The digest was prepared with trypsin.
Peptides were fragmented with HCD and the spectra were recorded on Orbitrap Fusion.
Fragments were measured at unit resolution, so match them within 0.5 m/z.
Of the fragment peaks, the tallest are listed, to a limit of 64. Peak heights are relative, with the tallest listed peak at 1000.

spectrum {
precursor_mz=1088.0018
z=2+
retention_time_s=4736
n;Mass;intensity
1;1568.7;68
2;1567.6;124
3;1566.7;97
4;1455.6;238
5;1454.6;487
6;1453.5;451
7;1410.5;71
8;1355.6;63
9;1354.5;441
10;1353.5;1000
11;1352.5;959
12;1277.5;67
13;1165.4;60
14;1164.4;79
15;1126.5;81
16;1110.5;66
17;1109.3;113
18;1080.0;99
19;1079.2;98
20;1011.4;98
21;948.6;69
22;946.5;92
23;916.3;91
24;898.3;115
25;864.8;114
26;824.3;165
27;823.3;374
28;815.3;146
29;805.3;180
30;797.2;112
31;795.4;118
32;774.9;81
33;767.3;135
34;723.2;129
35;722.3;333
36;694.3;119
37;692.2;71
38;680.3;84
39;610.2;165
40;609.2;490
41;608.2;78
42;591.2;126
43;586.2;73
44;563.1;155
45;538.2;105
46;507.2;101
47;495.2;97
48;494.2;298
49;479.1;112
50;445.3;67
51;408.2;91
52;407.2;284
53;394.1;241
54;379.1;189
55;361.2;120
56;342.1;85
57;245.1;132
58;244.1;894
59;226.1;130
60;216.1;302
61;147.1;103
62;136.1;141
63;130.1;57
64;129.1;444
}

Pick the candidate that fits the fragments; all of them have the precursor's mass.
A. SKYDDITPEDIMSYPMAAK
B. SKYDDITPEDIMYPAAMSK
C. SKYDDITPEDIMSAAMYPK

Answer: C
b and y ions with a match: 17 for A, 17 for B and 20 for C.

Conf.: 99%
Fragment ions: y1-H2O (129.1), imm(Y) (136.1), y1 (147.1), b2 (216.1), y2-H2O (226.1), y2 (244.1), b3-H2O (361.2), b3 (379.1), y3 (407.2), y3 13C (408.2), b4 (494.2), b4 13C (495.2), y4 (538.2), b5-H2O or y5-H2O (591.2), y5 or b5 (609.2), y6 (680.3), a6 (694.3), b6 (722.3), b6 13C (723.2), y7 (767.3), y14-H2O^2 or b14-H2O^2 (774.9), a7 (795.4), b7-H2O (805.3), b7 (823.3), b7 13C (824.3), y8 (898.3), y9 (1011.4), precursor-H2O^2 (1079.2), y10-NH3 (1109.3), y10-NH3 13C (1110.5), y10 (1126.5), b10 (1164.4), b10 13C (1165.4), b11 (1277.5), y12 (1352.5), y12 13C (1353.5), y13 (1453.5), y13 13C (1454.6), y14 or b14 (1566.7)